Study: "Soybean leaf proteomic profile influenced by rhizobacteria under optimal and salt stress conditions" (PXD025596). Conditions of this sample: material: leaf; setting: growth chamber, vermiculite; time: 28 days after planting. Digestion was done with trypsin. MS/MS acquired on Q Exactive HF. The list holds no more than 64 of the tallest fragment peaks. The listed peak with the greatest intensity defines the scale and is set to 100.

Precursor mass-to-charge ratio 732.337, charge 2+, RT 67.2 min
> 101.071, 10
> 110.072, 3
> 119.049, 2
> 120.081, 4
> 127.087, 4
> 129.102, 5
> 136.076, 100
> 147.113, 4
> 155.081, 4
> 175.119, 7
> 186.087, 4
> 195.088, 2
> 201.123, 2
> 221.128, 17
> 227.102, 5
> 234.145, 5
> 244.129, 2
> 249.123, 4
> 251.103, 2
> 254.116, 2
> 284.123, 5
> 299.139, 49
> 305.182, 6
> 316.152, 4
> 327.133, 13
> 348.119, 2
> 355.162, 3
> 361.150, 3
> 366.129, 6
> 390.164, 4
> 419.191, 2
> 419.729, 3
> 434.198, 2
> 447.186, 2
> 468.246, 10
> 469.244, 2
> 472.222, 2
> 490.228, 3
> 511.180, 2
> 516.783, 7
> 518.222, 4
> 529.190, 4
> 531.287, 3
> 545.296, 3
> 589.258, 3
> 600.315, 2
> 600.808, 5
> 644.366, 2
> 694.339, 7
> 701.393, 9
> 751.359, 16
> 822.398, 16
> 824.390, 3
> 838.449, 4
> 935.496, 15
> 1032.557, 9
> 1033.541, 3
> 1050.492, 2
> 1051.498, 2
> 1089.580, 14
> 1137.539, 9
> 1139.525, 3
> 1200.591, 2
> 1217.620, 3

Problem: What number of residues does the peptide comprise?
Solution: Peptide length = 13 residues.

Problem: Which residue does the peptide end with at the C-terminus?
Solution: Lysine (K).

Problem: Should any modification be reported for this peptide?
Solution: The answer is no.

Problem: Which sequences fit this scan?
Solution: YYSDIAGPEYASK, 0.99

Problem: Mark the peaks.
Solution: {"127.09": "int(GP-CO)", "129.10": "y1-H2O", "136.08": "Imm-Y", "147.11": "y1", "155.08": "int(GP)", "227.10": "int(PE)", "234.15": "y2", "251.10": "int(YS)", "284.12": "int(GPE)", "299.14": "a2", "305.18": "y3", "316.15": "int(SDI)", "327.13": "b2", "348.12": "int(YSD-H2O)", "355.16": "int(AGPE)", "366.13": "int(YSD)", "390.16": "int(PEY)", "447.19": "int(GPEY)", "468.25": "y4", "511.18": "b4-H2O", "529.19": "b4", "694.34": "y6", "751.36": "y7", "822.40": "y8", "1137.54": "y11"}

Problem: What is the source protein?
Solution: Mitochondrial phosphate transporter (LOC548006, O80412), residues 158 to 170 (other genes whose proteins hold it: 4).